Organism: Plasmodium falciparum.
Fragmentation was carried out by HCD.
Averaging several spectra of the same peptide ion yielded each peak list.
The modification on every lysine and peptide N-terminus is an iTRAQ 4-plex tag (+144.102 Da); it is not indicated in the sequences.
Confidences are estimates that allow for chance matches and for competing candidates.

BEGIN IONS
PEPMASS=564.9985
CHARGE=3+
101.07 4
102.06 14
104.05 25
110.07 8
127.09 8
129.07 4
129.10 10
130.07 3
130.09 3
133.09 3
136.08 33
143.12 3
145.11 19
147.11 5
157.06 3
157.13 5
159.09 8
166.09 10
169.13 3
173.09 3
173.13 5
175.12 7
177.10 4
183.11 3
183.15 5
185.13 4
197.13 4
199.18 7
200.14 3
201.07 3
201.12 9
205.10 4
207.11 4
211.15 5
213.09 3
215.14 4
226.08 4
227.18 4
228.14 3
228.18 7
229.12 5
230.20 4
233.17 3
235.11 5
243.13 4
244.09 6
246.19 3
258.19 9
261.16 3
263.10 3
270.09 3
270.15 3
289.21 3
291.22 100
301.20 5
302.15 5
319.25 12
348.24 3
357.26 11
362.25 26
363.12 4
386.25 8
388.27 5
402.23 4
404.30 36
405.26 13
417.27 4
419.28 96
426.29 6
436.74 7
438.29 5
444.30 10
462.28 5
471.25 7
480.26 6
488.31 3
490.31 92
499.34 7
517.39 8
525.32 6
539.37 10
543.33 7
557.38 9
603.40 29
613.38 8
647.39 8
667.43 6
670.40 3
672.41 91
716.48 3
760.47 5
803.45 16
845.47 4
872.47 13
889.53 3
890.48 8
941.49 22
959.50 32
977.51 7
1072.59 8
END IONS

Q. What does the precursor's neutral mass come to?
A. Neutral mass: 1691.974 Da; formula: (m/z − 1.00728) × 3.

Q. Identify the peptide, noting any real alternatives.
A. LVSLDMSSLIAGAK, probability 0.99

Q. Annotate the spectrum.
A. internal-AG-CO 101.07, imm. M 104.05, internal-AG 129.07, cleaved tag 145.11, internal-IA-CO 157.13, internal-SL-CO 173.13, internal-SL-H2O 183.11, internal-IA 185.13, internal-LI-CO 199.18, internal-SL 201.12, internal-LI 227.18, internal-LD 229.12, a1 230.20, b1 258.19, y1 291.22, b2 357.26, y2 362.25, y3 419.28, b3-H2O 426.29, b3 444.30, y4 490.31, b4-H2O 539.37, b4 557.38, y5 603.40, b5 672.41, y6 716.48, b6 803.45, b7-H2O 872.47, b7 890.48, b8-H2O 959.50, b8 977.51, b9-H2O 1072.59

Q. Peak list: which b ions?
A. b1, b2, b3, b4, b5, b6, b7 and b8.

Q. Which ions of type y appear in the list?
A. y1, y2, y3, y4, y5 and y6.